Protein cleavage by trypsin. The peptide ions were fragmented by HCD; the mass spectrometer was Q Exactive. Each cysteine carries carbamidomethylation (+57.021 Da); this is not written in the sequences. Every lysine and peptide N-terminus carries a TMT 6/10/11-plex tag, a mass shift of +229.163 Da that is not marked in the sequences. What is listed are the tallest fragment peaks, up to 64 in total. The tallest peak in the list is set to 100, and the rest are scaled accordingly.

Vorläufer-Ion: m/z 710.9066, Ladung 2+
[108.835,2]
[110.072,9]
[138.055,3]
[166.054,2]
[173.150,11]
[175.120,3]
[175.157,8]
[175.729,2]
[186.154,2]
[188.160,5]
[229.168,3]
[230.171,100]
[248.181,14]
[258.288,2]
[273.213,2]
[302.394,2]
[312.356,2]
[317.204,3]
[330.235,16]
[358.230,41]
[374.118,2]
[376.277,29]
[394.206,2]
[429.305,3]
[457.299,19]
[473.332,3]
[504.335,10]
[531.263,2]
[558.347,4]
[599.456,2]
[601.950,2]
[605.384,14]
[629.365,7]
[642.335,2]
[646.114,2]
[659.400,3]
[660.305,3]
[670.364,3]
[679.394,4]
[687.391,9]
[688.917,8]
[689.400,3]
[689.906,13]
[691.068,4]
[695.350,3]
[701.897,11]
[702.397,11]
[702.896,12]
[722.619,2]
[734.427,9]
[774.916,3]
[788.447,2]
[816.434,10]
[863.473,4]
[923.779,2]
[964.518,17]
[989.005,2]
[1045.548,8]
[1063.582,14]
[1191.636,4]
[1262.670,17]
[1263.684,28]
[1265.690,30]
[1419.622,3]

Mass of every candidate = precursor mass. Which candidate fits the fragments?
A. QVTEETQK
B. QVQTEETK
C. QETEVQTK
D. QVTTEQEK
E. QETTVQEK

Selected: A, QVTEETQK. Ion matches (b and y): 13 for A, 6 for B, 6 for C, 10 for D and 5 for E.

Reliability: almost certain
Fragment matches:
m/z 230.171: intact tag
m/z 330.235: a(1)
m/z 358.230: b(1)
m/z 376.277: y(1)
m/z 429.305: a(2)
m/z 457.299: b(2)
m/z 504.335: y(2)
m/z 558.347: b(3)
m/z 605.384: y(3)
m/z 670.364: b(4)-NH3
m/z 687.391: b(4)
m/z 701.897: p-H2O++
m/z 702.397: p-NH3++
m/z 702.896: p-NH3++ M+1
m/z 734.427: y(4)
m/z 816.434: b(5)
m/z 863.473: y(5)
m/z 964.518: y(6)
m/z 1045.548: b(7)
m/z 1063.582: y(7)